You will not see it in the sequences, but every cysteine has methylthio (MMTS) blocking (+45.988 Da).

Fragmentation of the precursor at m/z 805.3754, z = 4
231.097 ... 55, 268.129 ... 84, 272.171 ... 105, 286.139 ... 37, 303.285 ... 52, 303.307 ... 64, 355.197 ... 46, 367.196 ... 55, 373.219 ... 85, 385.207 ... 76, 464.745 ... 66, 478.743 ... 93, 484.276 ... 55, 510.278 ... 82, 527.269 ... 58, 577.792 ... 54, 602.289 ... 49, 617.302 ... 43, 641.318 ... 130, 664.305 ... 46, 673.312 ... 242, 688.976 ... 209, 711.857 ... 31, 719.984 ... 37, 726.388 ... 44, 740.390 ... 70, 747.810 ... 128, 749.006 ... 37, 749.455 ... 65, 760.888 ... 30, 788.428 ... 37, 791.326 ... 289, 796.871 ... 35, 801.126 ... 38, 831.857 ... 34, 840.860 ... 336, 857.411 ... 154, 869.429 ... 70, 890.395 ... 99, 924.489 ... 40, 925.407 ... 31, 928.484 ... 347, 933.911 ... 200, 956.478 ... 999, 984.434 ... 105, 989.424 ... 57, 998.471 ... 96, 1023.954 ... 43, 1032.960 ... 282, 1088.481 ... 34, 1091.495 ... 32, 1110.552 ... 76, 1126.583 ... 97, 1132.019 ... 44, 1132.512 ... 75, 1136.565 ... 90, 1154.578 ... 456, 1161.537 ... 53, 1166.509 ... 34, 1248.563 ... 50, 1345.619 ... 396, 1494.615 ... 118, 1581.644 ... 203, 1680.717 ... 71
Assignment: TEQSRPTGVPTPTSVVSCPSYEEVMHTPR [99%]
Modified residues: only the fixed ones; Mass error: -3.6 ppm; Protein match: Ankyrin repeat domain-containing protein 11 (Ankrd11, E9Q4F7); Residues: 1679-1707; Observed mass: 3217.472 Da; Stretches of unproven order: T1-E2, Q3-R5, P6-G8, P28-R29
Peak assignments: b2 231.097 | int PTS-18 268.129 | y2 272.171 | int PTS 286.139 | int PTGV 355.197 | y3 373.219 | int PTSV 385.207 | b9(2+) 478.743 | int PTSVV 484.276 | y4 510.278 | b10(2+) 527.269 | b11(2+) 577.792 | b5 602.289 | y5 641.318 | y11-18(2+) 664.305 | y11(2+) 673.312 | y18(3+) 688.976 | y6 740.390 | y12(2+) 747.810 | b15-18(2+) 760.888 | y13(2+) 791.326 | prec-17(4+) 801.126 | y14-18(2+) 831.857 | y14(2+) 840.860 | b8 857.411 | y7 869.429 | y15(2+) 890.395 | y16-17(2+) 925.407 | a9 928.484 | y16(2+) 933.911 | b9 956.478 | y17(2+) 984.434 | y8 998.471 | y18-18(2+) 1023.954 | y18(2+) 1032.960 | a11 1126.583 | y20(2+) 1132.019 | y20(2+) 13C 1132.512 | b11-18 1136.565 | b11 1154.578 | y9 1161.537 | y10 1248.563 | y11 1345.619 | y12 1494.615 | y13 1581.644 | y14 1680.717

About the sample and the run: The sample comes from Mus musculus. Conditions of this sample: strain: TSGFP trophoblast stem cell line; material: trophoblast stem cells; genotype: Tbl1x-3xFlag overexpression; treatment: PD0325901; dose: 3 µM; extract: anti-FLAG co-immunoprecipitation of nuclear extract, on-bead digest; method: Q Exactive HF. For digestion, trypsin was used. Precursors were fragmented using HCD.